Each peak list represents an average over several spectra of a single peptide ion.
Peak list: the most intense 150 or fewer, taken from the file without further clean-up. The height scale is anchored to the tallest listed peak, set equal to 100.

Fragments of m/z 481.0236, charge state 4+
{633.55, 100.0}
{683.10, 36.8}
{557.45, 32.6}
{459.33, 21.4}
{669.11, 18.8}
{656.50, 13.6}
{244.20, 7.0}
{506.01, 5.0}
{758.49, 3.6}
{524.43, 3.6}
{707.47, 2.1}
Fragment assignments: 557.45 y5+, 656.50 y6+, 633.55 b14++, 683.10 b15++, 244.20 y2-H2O+, 707.47 b7-NH3+
Assignment: RGVRPSAAAAAADAVVPVSR
Chance of being right: 60%
Other contenders: none in contention

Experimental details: Species sampled: Zea mays. These are HCD spectra. Fragment tolerance: 0.5 m/z.